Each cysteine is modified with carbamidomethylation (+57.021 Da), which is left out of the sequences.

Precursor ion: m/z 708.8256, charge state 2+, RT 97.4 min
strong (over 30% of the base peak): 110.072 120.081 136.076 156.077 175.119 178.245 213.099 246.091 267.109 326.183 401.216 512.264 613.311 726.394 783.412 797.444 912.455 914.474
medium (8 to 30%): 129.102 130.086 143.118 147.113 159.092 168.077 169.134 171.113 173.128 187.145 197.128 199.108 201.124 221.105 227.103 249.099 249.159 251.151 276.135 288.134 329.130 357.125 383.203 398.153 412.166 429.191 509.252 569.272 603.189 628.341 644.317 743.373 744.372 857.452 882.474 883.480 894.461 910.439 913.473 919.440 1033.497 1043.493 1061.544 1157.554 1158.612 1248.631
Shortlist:
1. AGMNMDAITWLGH | 0.99
Modified residues: none; Calculated monoisotopic mass: 1415.6326 Da; Share of listed intensity explained: 32%; Bond coverage: 9 of 12; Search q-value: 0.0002; Neutral mass: 1415.637 Da; Residues whose order the peaks leave open: A1-M3, D6-A7
Matched peaks:
- 110.072: imm(H)
- 156.077: y1
- 159.092: imm(W)
- 213.099: y2
- 326.183: y3
- 357.125: b4-NH3
- 401.216: int ITW
- 512.264: y4
- 603.189: b6-NH3
- 613.311: y5
- 726.394: y6
- 912.455: y8
- 1043.493: y9
- 1157.554: y10

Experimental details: The origin of the sample is Moorella thermoacetica ATCC 39073. Experimental condition: strain: ATCC 39073. Digestion enzyme: trypsin. Instrument = Orbitrap Fusion Lumos; fragmentation = HCD.